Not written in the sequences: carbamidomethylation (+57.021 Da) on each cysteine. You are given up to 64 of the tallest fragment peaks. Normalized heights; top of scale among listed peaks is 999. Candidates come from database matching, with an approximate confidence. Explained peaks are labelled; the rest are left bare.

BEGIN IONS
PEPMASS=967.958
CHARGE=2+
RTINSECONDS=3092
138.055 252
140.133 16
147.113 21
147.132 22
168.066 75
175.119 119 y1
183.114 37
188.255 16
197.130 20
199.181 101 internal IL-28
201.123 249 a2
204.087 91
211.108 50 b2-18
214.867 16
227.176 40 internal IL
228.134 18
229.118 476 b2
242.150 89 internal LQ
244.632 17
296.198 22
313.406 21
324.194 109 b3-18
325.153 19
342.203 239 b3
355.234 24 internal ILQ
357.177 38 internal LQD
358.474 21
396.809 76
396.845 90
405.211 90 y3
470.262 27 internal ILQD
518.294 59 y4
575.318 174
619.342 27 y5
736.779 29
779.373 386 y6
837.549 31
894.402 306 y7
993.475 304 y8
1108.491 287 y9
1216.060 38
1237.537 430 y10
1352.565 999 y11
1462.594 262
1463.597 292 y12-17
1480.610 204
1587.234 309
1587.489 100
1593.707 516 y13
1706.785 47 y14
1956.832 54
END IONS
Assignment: EVILQDEDVDCTLTER, 99%
Mods: only the fixed ones; Molecular formula: C79H131N21O33S; Bond coverage: 12 of 15; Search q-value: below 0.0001; Stretches of unproven order: E1-V2, L4-Q5, T14-E15

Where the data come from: The specimen is from Schistosoma mansoni. The sample: material: esophageal fragment; time: adult, 45 days after mouse infection. Protease for the digest: trypsin.